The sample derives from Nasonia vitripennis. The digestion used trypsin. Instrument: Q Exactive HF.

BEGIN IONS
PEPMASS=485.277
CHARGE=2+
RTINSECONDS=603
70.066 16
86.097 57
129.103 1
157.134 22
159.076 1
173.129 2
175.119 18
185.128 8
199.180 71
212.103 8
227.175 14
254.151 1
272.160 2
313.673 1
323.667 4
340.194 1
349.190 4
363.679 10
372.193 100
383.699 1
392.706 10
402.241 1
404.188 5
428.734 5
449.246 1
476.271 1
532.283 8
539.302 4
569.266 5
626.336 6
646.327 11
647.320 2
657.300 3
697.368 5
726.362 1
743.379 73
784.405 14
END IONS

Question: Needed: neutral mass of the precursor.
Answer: Neutral mass: 968.539 Da; formula: (m/z − 1.00728) × 2.

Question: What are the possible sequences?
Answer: IIPNKNDR (prob. 99%)

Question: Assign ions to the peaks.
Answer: 70.066 is P immonium; 86.097 is L/I immonium; 175.119 is y1+; 199.180 is a2+; 212.103 is int(PN); 227.175 is b2+; 323.667 is y5++; 363.679 is y6-NH3++; 372.193 is y6++; 404.188 is y3+; 428.734 is y7++; 476.271 is parent-H2O++; 532.283 is y4+; 569.266 is int(PNKND); 646.327 is y5+; 743.379 is y6+

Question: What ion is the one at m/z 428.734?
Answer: The peak at m/z 428.734 is y7++: the last 7 residues (IPNKNDR), charge 2+.

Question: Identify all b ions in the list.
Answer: b2.